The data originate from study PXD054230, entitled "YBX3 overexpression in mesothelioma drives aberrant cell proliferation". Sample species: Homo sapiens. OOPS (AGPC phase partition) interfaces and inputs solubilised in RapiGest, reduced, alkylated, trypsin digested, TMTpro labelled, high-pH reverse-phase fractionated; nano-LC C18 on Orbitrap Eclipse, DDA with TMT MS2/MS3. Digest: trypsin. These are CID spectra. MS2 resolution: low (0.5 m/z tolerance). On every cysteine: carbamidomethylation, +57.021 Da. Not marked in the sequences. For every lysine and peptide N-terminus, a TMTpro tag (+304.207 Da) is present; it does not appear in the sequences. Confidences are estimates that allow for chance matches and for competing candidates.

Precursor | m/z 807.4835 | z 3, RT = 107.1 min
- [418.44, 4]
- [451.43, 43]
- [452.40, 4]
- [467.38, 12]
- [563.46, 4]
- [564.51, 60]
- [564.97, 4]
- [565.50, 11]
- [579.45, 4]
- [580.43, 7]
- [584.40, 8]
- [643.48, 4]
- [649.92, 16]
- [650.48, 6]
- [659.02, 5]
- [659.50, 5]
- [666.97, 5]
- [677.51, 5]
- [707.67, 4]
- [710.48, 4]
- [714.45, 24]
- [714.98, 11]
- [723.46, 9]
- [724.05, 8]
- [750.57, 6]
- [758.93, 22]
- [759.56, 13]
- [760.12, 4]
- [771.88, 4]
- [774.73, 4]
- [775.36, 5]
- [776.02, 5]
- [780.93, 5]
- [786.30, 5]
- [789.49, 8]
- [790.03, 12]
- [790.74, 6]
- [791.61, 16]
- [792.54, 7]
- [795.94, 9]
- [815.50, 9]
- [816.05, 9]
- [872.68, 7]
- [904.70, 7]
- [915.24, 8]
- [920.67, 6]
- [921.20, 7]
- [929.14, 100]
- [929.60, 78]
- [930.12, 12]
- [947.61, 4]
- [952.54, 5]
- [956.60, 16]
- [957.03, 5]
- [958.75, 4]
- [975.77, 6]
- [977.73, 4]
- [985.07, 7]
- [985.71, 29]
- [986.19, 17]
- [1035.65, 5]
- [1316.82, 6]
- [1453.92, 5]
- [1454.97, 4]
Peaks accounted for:
y1	451.43
y2	564.51
y3	677.51
y4	791.61
y5	904.70
y6	975.77
b1	418.44
b4	643.48
b11 2+	666.97
b13 2+	758.93
b14 2+	815.50
b15 2+	872.68
b16 2+	929.14
b17 2+	985.71
b12-H2O 2+	714.45
y1 isotope	452.40
y4 isotope	792.54
Candidate sequences:
#1 IGPAPAFTGDTIALNIIK, 0.99
Molecular formula: C100[13C]14H188N22[15N]4O30 | Precursor mass error: -2.0 ppm | Bond coverage: 9 of 17 | Measured neutral mass: 2419.429 Da